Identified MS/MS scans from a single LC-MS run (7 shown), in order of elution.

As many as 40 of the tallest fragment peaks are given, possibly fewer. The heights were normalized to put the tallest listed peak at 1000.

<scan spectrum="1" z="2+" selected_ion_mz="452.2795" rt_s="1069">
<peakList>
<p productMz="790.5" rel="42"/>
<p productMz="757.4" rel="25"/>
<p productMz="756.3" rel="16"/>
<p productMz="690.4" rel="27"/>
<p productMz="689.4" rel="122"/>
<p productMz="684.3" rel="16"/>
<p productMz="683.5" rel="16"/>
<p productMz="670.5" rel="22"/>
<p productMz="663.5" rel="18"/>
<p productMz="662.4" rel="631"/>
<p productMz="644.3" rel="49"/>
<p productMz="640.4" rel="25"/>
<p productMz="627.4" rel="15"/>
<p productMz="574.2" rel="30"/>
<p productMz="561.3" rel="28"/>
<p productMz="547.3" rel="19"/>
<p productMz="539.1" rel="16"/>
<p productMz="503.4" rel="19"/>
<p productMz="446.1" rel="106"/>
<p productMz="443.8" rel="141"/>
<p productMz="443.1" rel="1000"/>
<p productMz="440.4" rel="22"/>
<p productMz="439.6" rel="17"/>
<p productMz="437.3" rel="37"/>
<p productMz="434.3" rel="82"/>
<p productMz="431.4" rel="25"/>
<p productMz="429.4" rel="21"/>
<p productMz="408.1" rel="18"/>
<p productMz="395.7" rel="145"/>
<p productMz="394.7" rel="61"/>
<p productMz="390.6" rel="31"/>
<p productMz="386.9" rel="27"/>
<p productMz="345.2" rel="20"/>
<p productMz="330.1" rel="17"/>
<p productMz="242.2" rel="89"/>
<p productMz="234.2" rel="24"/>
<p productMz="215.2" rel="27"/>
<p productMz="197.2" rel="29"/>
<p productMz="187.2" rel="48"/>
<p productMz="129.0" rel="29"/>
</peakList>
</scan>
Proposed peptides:
* IKTDVISK: 99%
Marked peaks: 129.0 y1-18, 234.2 y2, 242.2 b2, 395.7 y7(2+), 443.1 parent-18(2+), 446.1 y4, 561.3 y5, 644.3 y6-18, 662.4 y6, 663.5 y6 M+1, 670.5 b6, 757.4 b7, 790.5 y7

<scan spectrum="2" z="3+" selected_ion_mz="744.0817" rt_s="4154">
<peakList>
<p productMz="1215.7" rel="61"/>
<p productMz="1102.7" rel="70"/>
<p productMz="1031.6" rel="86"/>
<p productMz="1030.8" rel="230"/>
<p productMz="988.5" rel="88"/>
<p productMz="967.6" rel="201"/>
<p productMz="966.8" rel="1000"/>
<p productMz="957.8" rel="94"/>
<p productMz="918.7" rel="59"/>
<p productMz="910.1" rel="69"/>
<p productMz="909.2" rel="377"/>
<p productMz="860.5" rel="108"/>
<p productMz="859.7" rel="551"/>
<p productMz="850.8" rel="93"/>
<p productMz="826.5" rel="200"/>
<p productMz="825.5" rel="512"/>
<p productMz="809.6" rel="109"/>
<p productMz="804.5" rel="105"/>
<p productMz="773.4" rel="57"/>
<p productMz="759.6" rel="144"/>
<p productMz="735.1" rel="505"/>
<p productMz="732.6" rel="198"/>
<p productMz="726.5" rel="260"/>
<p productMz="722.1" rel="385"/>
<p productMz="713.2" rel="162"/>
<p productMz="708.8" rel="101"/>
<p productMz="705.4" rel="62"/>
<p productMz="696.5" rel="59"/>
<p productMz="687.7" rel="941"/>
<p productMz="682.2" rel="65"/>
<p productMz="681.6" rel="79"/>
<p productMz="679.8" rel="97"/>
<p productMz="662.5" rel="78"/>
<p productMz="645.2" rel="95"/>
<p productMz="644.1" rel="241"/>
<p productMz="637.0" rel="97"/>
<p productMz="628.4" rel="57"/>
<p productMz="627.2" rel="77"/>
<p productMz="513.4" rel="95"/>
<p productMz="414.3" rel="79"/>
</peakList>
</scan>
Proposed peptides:
* GIKDVTVTLQNEKGEVIGTTK: 90%
Marked peaks: 414.3 b4, 513.4 b5, 687.7 y19(3+), 696.5 b7-17, 708.8 y13(2+), 759.6 y14(2+), 804.5 y8, 859.7 y16(2+), 909.2 y17(2+), 957.8 y18-18(2+), 966.8 y18(2+), 1030.8 y19(2+)

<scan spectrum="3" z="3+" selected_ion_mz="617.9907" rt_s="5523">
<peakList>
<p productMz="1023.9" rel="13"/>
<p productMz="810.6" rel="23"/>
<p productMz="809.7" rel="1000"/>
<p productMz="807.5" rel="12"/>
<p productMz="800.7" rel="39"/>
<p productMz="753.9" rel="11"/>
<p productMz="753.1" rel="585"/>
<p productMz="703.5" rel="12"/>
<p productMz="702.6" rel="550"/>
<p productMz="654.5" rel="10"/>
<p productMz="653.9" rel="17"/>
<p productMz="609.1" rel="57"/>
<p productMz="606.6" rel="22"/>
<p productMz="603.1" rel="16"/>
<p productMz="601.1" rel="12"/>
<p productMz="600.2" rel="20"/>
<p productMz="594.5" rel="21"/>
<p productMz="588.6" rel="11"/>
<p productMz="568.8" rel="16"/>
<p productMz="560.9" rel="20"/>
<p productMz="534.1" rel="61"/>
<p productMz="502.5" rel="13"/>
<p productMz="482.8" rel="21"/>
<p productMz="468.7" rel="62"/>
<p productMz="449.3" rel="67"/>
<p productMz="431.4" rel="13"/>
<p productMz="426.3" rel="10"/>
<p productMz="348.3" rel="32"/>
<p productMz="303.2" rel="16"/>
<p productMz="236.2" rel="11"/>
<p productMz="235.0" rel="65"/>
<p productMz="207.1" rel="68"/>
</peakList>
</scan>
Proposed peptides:
* AYITPGLGDAGDRLFGTK: 90%
Marked peaks: 207.1 a2, 235.0 b2, 348.3 b3, 449.3 b4, 468.7 y14(3+), 482.8 y9(2+), 594.5 y17(3+), 702.6 y14(2+), 753.1 y15(2+), 809.7 y16(2+)

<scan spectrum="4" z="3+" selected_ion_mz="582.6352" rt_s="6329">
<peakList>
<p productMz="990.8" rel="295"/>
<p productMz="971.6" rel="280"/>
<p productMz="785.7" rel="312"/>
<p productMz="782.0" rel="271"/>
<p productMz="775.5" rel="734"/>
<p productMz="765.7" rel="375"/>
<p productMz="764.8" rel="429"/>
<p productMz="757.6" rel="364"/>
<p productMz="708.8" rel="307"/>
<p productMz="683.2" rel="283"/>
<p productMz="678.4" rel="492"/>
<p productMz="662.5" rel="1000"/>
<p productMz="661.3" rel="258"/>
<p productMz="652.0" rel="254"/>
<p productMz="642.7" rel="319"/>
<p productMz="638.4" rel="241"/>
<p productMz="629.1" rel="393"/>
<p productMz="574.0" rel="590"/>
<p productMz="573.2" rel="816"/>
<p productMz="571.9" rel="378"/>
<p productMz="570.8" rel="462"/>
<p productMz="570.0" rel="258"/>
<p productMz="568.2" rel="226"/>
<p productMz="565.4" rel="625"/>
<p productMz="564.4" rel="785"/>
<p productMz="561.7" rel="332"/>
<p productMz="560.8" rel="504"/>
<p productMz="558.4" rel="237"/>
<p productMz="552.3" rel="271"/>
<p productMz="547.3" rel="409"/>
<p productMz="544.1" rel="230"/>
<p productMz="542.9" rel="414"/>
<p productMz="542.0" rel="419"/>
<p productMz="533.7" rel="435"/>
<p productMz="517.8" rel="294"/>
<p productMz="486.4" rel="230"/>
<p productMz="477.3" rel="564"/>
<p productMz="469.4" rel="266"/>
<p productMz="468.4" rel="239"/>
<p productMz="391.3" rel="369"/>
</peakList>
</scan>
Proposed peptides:
* EGKIDIESVLDGVSER: 90%
Marked peaks: 391.3 y3, 486.4 b9(2+), 547.3 y5, 629.1 b12(2+), 638.4 b6-18, 662.5 y6, 678.4 b13(2+), 775.5 y7, 971.6 b9

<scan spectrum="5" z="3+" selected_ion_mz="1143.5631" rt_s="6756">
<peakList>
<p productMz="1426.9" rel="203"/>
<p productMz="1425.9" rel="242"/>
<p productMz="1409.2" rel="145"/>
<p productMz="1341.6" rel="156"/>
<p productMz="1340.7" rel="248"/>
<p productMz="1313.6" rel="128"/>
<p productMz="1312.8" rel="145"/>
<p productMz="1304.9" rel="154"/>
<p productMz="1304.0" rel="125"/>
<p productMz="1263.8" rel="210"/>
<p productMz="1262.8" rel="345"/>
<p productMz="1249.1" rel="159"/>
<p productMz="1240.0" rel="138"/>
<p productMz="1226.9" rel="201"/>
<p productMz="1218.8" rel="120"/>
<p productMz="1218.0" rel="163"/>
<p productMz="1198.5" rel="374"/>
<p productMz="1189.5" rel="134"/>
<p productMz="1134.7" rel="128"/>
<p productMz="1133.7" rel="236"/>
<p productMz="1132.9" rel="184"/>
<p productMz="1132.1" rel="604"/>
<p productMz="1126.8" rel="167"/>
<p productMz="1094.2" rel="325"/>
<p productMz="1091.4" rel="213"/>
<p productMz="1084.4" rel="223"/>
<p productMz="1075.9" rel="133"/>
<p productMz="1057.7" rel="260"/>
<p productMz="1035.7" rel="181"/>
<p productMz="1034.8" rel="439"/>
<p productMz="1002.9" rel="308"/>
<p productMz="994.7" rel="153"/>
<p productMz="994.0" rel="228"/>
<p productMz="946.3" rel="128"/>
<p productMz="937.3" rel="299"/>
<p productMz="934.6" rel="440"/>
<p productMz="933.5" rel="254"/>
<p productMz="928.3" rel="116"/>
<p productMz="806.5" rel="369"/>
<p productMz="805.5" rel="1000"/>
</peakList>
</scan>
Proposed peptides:
* EIQQNHNLEHGFDLTNLYEVTKPYIAEGR: 90%
Marked peaks: 805.5 y7, 806.5 y7 M+1, 933.5 y8, 946.3 b16(2+), 1002.9 b17(2+), 1034.8 y9, 1035.7 y9 M+1, 1084.4 b18(2+), 1133.7 y10, 1134.7 y10 M+1, 1198.5 b20(2+), 1226.9 y21(2+), 1249.1 b21(2+), 1262.8 y11, 1263.8 y11 M+1, 1312.8 b22(2+), 1340.7 y23(2+), 1409.2 y24(2+), 1425.9 y12, 1426.9 y12 M+1

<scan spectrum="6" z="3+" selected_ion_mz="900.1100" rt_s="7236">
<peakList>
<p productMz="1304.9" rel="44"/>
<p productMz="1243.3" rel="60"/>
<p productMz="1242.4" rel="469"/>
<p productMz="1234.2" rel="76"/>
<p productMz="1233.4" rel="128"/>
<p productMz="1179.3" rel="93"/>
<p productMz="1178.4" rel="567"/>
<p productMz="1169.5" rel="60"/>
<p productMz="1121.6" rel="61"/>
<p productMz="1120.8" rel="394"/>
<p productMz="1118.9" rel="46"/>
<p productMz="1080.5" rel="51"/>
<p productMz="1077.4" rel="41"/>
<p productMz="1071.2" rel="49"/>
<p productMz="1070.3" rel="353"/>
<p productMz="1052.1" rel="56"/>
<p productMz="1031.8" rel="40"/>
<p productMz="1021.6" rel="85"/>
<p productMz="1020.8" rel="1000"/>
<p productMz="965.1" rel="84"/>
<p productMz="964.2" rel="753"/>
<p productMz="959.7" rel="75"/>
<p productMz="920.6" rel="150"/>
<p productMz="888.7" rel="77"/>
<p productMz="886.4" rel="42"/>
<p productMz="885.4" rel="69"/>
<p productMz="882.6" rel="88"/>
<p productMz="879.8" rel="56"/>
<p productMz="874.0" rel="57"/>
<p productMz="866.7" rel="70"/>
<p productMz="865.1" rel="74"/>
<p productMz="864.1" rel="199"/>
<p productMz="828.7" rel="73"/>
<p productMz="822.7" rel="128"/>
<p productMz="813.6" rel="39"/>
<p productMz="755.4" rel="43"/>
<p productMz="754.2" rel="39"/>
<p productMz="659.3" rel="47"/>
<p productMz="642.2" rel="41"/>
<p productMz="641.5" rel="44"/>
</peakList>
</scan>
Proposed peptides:
* TNQDTVLSIYQSFELPEDDSRIK: 90%
Marked peaks: 659.3 b6, 755.4 b7-17, 864.1 y14(2+), 920.6 y15(2+), 964.2 y16(2+), 1020.8 y17(2+), 1070.3 y18(2+), 1120.8 y19(2+), 1178.4 y20(2+), 1233.4 y21-18(2+), 1242.4 y21(2+)

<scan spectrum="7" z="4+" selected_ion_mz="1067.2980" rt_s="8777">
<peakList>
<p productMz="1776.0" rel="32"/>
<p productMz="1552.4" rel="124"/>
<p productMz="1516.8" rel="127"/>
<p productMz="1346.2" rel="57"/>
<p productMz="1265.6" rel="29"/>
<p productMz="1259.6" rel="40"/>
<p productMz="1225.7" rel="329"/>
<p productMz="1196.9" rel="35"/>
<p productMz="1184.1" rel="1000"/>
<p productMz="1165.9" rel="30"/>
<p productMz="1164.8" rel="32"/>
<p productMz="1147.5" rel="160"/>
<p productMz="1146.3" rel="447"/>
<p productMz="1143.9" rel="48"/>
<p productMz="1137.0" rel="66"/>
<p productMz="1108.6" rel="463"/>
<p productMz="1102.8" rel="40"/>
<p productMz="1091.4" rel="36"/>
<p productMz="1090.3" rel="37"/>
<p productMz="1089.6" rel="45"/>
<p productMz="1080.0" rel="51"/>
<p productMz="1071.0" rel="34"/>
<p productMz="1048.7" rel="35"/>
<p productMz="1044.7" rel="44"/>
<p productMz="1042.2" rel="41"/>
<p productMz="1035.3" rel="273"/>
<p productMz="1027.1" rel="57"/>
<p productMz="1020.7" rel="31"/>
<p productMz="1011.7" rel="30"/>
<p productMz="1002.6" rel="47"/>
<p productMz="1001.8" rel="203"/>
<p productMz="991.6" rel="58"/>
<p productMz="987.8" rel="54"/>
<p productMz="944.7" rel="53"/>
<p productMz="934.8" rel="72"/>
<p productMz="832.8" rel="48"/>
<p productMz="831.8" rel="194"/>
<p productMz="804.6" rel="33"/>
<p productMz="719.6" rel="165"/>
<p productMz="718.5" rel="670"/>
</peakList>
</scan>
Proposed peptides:
* VIGFSSNEADKYDEQALLAQIRPEDLQAYGLIPEFIGR: 90%
Marked peaks: 718.5 y6, 719.6 y6 M+1, 831.8 y7, 832.8 y7 M+1, 934.8 b17(2+), 944.7 y8, 987.8 y17(2+), 1001.8 y9, 1020.7 b10, 1035.3 b28(3+) or y18-18(2+), 1143.9 y20(2+), 1146.3 b31(3+), 1164.8 y10, 1184.1 b32(3+), 1516.8 b27(2+)

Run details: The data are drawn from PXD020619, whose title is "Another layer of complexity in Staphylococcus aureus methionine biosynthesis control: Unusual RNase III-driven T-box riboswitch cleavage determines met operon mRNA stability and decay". Species of origin: Staphylococcus aureus subsp. aureus str. Newman. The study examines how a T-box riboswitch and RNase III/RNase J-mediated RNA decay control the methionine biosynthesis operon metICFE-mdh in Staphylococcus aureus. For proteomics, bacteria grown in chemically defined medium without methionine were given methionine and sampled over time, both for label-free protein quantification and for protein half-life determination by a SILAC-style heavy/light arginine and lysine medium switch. Protease for the digest: trypsin. Fragmentation was carried out by CID. Fragments were measured at unit resolution, so match them within 0.5 m/z.